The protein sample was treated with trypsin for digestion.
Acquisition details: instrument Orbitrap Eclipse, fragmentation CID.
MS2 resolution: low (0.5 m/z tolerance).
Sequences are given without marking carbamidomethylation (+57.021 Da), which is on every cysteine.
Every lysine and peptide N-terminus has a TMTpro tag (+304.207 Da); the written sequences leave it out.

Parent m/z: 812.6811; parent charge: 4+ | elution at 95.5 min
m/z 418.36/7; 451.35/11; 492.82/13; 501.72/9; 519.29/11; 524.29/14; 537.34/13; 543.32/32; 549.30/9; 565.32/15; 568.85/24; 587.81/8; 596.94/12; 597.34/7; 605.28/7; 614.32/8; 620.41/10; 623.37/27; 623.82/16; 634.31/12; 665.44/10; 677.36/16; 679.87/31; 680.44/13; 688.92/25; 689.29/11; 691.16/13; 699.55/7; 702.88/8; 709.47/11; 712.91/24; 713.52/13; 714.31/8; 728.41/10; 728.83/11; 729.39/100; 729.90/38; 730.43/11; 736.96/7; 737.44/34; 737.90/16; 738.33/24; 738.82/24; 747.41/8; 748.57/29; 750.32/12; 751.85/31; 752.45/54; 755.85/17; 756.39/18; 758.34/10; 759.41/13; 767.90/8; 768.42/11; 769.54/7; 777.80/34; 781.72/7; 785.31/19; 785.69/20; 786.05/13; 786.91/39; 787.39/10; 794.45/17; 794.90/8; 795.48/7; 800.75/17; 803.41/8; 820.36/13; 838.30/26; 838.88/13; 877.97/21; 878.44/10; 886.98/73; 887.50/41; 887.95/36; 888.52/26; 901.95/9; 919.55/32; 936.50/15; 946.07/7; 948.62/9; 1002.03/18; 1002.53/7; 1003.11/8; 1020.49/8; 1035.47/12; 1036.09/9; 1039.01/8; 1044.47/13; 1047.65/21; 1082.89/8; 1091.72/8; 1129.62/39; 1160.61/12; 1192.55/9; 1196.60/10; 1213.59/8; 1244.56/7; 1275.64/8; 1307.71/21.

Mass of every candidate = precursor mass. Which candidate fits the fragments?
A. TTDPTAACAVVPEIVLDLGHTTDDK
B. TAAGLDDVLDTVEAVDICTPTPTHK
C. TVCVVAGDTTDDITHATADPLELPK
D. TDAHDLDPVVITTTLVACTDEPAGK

Answer B: TAAGLDDVLDTVEAVDICTPTPTHK.

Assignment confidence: 99%
Matched peaks: y1 (451.35); b12^2 (738.82); y18^3 (767.90); y4 (786.91); b13^2 (803.41); b14^2 (838.88); y13^2 (886.98); b7 or y24^3 (948.62); b8 (1047.65)